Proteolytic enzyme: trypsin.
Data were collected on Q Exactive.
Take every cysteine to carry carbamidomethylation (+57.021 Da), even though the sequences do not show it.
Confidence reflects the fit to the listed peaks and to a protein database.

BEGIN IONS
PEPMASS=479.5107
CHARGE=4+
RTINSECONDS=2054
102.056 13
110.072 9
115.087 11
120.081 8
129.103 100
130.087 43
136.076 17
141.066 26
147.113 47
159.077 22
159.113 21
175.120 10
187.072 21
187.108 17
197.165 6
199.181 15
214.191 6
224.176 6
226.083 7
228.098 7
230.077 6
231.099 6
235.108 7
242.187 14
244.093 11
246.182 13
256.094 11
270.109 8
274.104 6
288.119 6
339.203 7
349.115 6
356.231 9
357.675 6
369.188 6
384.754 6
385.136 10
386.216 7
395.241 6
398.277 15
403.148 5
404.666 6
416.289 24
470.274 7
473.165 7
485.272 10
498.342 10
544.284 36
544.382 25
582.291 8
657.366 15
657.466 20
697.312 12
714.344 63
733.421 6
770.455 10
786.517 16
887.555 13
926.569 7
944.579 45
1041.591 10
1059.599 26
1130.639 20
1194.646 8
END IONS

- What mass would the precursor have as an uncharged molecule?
  The value is 1914.014 Da, the product of (m/z − 1.00728) and 4.

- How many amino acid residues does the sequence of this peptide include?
  Residue count: 18.

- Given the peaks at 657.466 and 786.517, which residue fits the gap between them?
  Gap of 129.051 observed, consistent with residue mass 129.043 for glutamate (E).

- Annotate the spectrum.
  147.11 [y1 +K]; 246.18 [y2 +V]; 416.29 [y4 +GL]; 544.38 [y5 +K]; 657.47 [y6 +I]; 786.52 [y7 +E]; 887.56 [y8 +T]; 944.58 [y9 +G]; 1059.60 [y10 +D]; 1130.64 [y11 +A]; 242.19 [b2 +KL]; 356.23 [b3 +N]; 485.27 [b4 +E]; 714.34 [b6 +ND]; 357.68 [b6^2]; 129.10 [y1-18]; 130.09 [y1-17]; 398.28 [y4-18]; 384.75 [y7-18^2]; 926.57 [y9-18]; 1041.59 [y10-18]; 224.18 [b2-18]; 339.20 [b3-17]; 582.29 [b5-17]; 697.31 [b6-17]; 214.19 [a2]; 141.07 [int(GT-18)]; 159.08 [int(GT)]; 187.07 [int(DA)]; 226.08 [int(NE-18)]; 230.08 [int(ND)]; 231.10 [int(TE)]; 244.09 [int(NE)]; 256.09 [int(DGT-18)]; 270.11 [int(GTE-18)]; 274.10 [int(DGT)]; 288.12 [int(GTE)]; 403.15 [int(DGTE)]; 473.17 [int(NEND)]; 102.06 [Imm-E]

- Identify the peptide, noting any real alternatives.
    KLNENDAADGTEIKGLVK (99%)
Probable co-eluting peptide: SVLISAPGGR/2 at m/z 478.78, with 175.12 [y1]; 187.11 [b2]; 386.22 [y4]; 544.28 [y6]; 657.37 [y7]; 770.46 [y8]